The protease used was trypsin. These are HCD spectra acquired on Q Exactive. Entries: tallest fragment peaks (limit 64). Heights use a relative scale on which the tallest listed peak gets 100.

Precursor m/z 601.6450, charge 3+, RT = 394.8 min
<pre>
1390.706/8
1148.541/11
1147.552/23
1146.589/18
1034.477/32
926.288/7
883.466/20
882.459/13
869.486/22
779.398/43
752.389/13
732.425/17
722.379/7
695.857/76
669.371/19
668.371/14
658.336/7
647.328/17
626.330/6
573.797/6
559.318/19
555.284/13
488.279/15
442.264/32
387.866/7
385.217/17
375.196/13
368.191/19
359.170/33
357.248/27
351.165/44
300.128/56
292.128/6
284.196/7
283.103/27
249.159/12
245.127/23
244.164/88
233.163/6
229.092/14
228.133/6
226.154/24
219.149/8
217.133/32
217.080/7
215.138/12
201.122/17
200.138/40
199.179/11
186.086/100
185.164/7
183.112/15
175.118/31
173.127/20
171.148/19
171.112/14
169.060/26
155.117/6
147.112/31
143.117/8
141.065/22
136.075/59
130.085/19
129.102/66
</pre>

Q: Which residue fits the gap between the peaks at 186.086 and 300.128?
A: Here the gap is 114.042, a match for asparagine (N) with its residue mass of 114.043.

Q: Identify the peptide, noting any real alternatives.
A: ANNIPFNYHFIDLPK (confidence 99%)

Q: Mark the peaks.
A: y1-H2O = 129.10; y1-NH3 = 130.09; immonium Y = 136.08; y1 = 147.11; b2-NH3 = 169.06; b2 = 186.09; int. NI-CO = 200.14; int. PF-CO = 217.13; y2-H2O = 226.15; int. NI = 228.13; int. NN = 229.09; y2 = 244.16; int. PF = 245.13; b3-NH3 = 283.10; b3 = 300.13; y3 = 357.25; int. PFN = 359.17; y9²⁺ = 573.80; y10²⁺ = 647.33; y11²⁺ = 695.86; y6 = 732.43; y7 = 869.49; y9 = 1146.59; y11 = 1390.71
Further peaks fit a co-eluting peptide: VALITAATDGIGYAIAER (3+, m/z 602.33): b2 = 171.11; y1 = 175.12; b3 = 284.20; y3 = 375.20; y4 = 488.28; y5 = 559.32; y6 = 722.38; y7 = 779.40